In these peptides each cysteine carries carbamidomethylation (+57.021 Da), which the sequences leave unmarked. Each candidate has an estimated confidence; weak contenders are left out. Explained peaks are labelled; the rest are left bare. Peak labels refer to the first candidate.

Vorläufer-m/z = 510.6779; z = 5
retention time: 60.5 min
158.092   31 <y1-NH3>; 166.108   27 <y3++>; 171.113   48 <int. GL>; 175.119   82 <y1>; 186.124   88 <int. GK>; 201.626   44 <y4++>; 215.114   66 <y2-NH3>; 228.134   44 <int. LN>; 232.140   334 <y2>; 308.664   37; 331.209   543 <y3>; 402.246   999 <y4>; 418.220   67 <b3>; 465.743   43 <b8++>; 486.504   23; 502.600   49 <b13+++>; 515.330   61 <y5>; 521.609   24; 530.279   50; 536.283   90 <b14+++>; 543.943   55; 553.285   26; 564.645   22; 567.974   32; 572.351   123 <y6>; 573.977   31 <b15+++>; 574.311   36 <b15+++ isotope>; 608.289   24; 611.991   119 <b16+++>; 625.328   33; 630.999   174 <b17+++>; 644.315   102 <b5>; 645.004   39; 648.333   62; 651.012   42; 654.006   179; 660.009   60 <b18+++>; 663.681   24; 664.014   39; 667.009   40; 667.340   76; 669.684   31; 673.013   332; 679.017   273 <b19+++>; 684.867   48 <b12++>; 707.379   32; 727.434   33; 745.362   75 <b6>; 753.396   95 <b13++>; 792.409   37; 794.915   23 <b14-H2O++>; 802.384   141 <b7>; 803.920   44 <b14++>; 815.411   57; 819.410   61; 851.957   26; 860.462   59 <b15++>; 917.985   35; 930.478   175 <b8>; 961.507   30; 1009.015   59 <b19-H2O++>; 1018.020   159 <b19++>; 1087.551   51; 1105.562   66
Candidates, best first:
#1 FRNPETGKPELVHTLNGSGLAVGR: 99%
Modified residues: none
Backbone bonds with an ion: 17 of 23
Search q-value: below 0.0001

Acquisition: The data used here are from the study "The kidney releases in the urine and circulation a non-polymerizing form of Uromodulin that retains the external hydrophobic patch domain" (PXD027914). Experimental condition: organism: Homo sapiens; method: Orbitrap Fusion Lumos, trypsin digest, EThcD. Protease used: trypsin. Which fragmentation method? HCD.